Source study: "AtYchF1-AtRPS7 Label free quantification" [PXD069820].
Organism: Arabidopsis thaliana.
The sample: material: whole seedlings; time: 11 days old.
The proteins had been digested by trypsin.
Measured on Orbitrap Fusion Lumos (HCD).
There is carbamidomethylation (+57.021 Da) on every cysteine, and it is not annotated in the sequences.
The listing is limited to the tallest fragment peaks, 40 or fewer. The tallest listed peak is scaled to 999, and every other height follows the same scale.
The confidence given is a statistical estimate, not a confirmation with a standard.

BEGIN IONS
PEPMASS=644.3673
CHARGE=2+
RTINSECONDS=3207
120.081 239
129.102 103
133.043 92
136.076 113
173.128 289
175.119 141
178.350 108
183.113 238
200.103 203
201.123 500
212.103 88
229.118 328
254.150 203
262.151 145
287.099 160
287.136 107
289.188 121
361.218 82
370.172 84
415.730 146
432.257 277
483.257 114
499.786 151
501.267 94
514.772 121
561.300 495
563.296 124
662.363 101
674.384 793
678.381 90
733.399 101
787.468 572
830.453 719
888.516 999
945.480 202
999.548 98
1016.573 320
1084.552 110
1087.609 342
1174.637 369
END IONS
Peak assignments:
- y8, 888.516
- y6, 674.384
- y7, 787.468
- b2, 201.123
- y5, 561.300
- y11, 1174.637
- y10, 1087.609
- y9, 1016.573
- a2, 173.128
- y4, 432.257
- b2-H2O, 183.113
- b3-H2O, 254.150
- internal-AQ, 200.103
- y9-H2O^2, 499.786
- y2, 262.151
- y1, 175.119
- b5-H2O, 483.257
- internal-SAQ, 287.136
- y9-NH3, 999.548
- b5, 501.267
- y3, 361.218
Assignment: ISAQTLLEAVSR [0.99]
Mods: none; Chemical formula: C55H98N16O19; Matched intensity: 67%; Precursor neutral mass: 1286.720 Da; Order not shown by the fragments: none
Another precursor seems to contribute: LDIDPASITWR, charge 2, m/z 643.84; its peaks: b2 229.118, y5 662.363, y6 733.399, y7 830.453, y8 945.480